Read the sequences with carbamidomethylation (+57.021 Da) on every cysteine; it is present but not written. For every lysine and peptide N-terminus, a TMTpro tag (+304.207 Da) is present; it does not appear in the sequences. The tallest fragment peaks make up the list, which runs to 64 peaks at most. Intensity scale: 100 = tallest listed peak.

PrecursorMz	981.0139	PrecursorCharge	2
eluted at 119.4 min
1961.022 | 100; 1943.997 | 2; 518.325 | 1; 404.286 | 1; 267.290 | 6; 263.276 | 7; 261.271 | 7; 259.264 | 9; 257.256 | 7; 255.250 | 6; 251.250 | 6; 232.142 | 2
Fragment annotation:
| m/z | ion |
|---|---|
| 232.142 | y2+ |
| 404.286 | b1+ |
| 518.325 | b2+ |
| 1961.022 | parent+ |
Possible sequences:
  VNPCGPFLSQLPDGR (0.60)
  something else (0.40)

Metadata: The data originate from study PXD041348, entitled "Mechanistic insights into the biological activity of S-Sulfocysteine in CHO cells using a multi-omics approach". The sample material stems from Cricetulus griseus. Sample conditions: run type: fraction series; strain: CHO-K1 GS; material: cells; extract: tryptic peptides, high pH reversed-phase fraction; fraction: fraction 3. Proteolysis was carried out with trypsin. Source instrument: timsTOF Pro.